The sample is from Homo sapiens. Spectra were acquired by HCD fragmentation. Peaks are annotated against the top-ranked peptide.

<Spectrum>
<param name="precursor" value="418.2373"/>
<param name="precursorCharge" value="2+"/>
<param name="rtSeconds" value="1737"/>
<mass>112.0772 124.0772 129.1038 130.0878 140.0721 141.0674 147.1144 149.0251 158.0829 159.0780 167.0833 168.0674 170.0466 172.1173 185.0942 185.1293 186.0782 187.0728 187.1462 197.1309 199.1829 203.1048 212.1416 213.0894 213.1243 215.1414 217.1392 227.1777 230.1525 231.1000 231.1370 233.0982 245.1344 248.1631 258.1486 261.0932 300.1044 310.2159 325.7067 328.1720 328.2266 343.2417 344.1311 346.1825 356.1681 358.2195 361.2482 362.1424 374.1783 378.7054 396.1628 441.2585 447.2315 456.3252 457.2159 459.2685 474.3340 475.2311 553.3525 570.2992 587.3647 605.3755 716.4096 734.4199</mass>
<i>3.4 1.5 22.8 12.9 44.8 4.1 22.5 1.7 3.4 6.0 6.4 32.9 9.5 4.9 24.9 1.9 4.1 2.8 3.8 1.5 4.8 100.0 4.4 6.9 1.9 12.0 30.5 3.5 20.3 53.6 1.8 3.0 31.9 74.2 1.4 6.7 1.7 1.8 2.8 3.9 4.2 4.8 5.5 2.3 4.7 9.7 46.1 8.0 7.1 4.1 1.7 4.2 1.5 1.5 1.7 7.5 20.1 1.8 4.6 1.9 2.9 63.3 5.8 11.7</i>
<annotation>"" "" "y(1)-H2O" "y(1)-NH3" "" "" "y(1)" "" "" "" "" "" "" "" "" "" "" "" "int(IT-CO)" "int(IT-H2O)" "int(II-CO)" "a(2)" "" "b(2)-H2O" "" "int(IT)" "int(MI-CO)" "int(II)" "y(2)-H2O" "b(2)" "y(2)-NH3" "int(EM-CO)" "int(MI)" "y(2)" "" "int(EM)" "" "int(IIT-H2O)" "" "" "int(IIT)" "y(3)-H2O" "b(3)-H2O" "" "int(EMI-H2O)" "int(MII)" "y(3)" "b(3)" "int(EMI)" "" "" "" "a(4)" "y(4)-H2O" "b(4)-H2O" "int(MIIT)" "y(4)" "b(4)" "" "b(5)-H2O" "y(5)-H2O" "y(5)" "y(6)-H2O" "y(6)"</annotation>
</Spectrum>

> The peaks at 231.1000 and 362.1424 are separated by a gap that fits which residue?
Taking the difference yields 131.0424, in agreement with methionine (M), residue mass 131.0405.

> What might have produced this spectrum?
- TEMIITK (prob. 0.90)
- TEMILTK (prob. 0.10)
Mass alone cannot separate the I and L versions.

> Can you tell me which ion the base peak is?
m/z 203.1048 is identified as a(2), representing the first 2 residues (TE), charge 1+, minus CO.